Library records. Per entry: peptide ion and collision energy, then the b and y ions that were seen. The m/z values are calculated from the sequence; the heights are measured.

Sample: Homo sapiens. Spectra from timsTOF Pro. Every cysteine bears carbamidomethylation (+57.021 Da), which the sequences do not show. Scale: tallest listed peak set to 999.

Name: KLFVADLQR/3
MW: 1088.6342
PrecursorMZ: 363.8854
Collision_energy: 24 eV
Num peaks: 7
303.178 634 y2
389.255 542 b3
416.262 999 y3
488.323 348 b4
531.289 468 y4
602.326 314 y5
674.387 297 b6

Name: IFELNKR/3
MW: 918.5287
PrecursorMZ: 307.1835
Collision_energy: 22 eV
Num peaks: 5
261.160 448 b2
303.214 396 y2
417.257 283 y3
530.341 226 y4
659.383 999 y5

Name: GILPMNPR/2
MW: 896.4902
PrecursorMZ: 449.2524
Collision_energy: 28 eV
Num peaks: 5
272.172 389 y2
386.215 541 y3
517.255 999 y4
614.308 862 y5
727.392 480 y6

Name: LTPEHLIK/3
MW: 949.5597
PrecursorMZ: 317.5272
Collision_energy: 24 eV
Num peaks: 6
147.113 49 y1
368.721 470 y6^2
373.281 147 y3
510.340 999 y4
639.382 590 y5
736.435 633 y6

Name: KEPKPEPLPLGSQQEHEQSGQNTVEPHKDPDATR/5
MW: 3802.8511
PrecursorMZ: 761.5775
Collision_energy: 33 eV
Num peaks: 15
347.204 496 y3
403.724 823 b7^2
460.266 895 b8^2
470.236 488 y8^2
518.762 975 y9^2
559.283 519 y5
565.334 392 b10^2
674.310 408 y6
709.388 336 b6
740.363 416 y13^2
802.405 512 y7
876.419 999 y16^2
919.525 671 b8
940.448 464 y17^2
1270.622 536 b23^2

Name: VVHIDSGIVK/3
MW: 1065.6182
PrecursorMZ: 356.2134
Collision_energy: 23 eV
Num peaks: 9
336.203 495 b3
359.265 558 y3
416.287 558 y4
434.748 819 y8^2
503.319 999 y5
618.346 630 y6
708.367 630 b7
731.430 387 y7
821.452 216 b8

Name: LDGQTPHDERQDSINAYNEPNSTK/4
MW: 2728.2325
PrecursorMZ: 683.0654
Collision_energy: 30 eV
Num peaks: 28
335.193 134 y3
395.190 287 y7^2
414.198 191 b4
449.235 274 y4
476.722 166 y8^2
497.217 193 b9^2
515.246 172 b5
546.288 999 y5
675.331 239 y6
696.811 226 b12^2
726.834 277 y13^2
740.327 330 b13^2
789.374 578 y7
796.869 526 b14^2
853.890 736 b15^2
868.914 183 y15^2
889.409 290 b16^2
933.435 285 y16^2
952.437 193 y8
970.940 218 b17^2
1023.474 145 y9
1027.962 142 b18^2
1059.478 177 y18^2
1092.483 204 b19^2
1108.004 274 y19^2
1137.517 188 y10
1158.528 226 y20^2
1222.557 118 y21^2

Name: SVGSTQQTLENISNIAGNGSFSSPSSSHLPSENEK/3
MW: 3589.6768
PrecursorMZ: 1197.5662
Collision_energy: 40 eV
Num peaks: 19
331.161 549 b4
560.267 749 b6
656.312 716 y12^2
688.326 450 b7
703.326 241 y6
743.344 749 y14^2
789.374 491 b8
888.905 874 y17^2
974.438 616 y19^2
1009.956 483 y20^2
1031.500 999 b10
1066.498 341 y21^2
1123.520 391 y22^2
1167.036 849 y23^2
1345.120 774 y26^2
1345.659 566 b13
1401.662 600 y27^2
1485.682 275 y14
1630.769 391 y31^2

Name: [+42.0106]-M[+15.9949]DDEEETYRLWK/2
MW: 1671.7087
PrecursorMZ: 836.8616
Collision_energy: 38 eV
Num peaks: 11
333.192 999 y2
420.107 340 b3
446.276 850 y3
602.377 510 y4
678.192 244 b5
765.441 744 y5
807.235 478 b6
866.488 839 y6
995.531 489 y7
1253.616 500 y9
1368.643 106 y10

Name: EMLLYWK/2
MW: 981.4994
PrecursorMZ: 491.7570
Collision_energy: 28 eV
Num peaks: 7
261.090 373 b2
333.192 700 y2
374.174 378 b3
496.255 369 y3
609.340 999 y4
722.424 285 y5
853.464 233 y6